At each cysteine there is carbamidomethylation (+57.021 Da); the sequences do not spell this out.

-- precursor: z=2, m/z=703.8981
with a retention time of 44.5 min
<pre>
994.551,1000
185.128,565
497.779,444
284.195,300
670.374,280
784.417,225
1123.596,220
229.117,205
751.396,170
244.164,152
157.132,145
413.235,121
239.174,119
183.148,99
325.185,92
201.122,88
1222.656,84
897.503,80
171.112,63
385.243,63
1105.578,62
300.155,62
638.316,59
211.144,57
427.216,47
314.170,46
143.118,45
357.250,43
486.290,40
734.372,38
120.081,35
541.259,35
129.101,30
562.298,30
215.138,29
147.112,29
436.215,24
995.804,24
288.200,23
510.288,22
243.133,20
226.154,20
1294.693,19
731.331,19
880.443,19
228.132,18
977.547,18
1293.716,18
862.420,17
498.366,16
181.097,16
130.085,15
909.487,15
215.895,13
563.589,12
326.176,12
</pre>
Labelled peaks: 147.112 = y1+ +K, 244.164 = y2+ +P, 357.250 = y3+ +L, 486.290 = y4+ +E, 670.374 = y6+ +PS, 784.417 = y7+ +N, 897.503 = y8+ +I, 994.551 = y9+ +P, 497.779 = y9++, 1123.596 = y10+ +E, 562.298 = y10++, 1222.656 = y11+ +V, 1293.716 = y12+ +A, 185.128 = b2+ +LA, 284.195 = b3+ +V, 413.235 = b4+ +E, 510.288 = b5+ +P, 129.101 = y1-H2O+, 130.085 = y1-NH3+, 226.154 = y2-H2O+, 1105.578 = y10-H2O+, 157.132 = a2+, 385.243 = a4+, 143.118 = internal-AV-CO, 171.112 = internal-AV, 183.148 = internal-PI-CO, 201.122 = internal-VE-CO, 211.144 = internal-PI, 215.138 = internal-EL-CO, 228.132 = internal-IN, 229.117 = internal-VE, 243.133 = internal-EL, 300.155 = internal-AVE, 325.185 = internal-PIN, 427.216 = internal-PSEL
Proposed peptide: LAVEPINPSELPK (99%)
Formula: C64H107N15O20; Theoretical neutral mass: 1405.7817 Da; Error: -0.0 ppm; Intensity explained: 87%; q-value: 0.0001

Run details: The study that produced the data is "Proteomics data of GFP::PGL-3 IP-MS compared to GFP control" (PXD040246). This one is from Caenorhabditis elegans. The proteins had been digested by trypsin. These are HCD spectra acquired on Orbitrap Exploris 480.